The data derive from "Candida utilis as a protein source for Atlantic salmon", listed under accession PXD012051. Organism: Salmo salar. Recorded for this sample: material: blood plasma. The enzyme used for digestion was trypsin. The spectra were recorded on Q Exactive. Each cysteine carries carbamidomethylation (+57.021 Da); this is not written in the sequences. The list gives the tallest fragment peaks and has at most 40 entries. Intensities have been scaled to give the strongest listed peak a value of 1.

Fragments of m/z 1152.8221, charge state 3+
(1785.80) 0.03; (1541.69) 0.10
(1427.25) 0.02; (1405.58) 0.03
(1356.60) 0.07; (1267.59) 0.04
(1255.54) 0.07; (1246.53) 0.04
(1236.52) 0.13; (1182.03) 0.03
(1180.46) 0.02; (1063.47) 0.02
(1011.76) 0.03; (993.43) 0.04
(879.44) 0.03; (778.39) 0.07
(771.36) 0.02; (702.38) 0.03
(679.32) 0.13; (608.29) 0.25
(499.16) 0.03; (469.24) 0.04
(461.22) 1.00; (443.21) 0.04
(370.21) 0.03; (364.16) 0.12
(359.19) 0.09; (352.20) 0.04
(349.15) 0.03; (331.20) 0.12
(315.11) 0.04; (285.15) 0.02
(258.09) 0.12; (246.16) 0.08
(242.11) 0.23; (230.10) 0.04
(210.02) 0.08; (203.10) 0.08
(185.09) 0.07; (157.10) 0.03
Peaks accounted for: 364.16 y3; 461.22 y4; 608.29 y5; 679.32 y6; 778.39 y7; 879.44 y8; 1255.54 y11; 1356.60 y12; 1541.69 y14; 771.36 y14^2; 1785.80 y16; 1182.03 y21^2; 1246.53 y22^2; 1405.58 y25^2; 203.10 b2; 359.19 b4; 443.21 y4-H2O; 1063.47 y19-NH3^2; 185.09 b2-H2O; 242.11 b3-H2O; 469.24 b5-H2O; 331.20 a4; 157.10 int GV; 230.10 int PC-CO; 258.09 int PC; 285.15 int GVQ; 315.11 int PCG
Putative IDs:
1) TTGVQCSCAEGYQ(deam)LDEDGKTCSETVAFPCGK | 0.60
2) TTGVQCSCAEGYQLDEDGKTCSETVAFPCGK at M+1 | 0.35
Deamidation and a 13C precursor both add about 1 Da.
Protein match: Coagulation factor IX (FA9, C0HAI5) | Protein's organism: Salmo salar | Precursor neutral mass: 3455.444 Da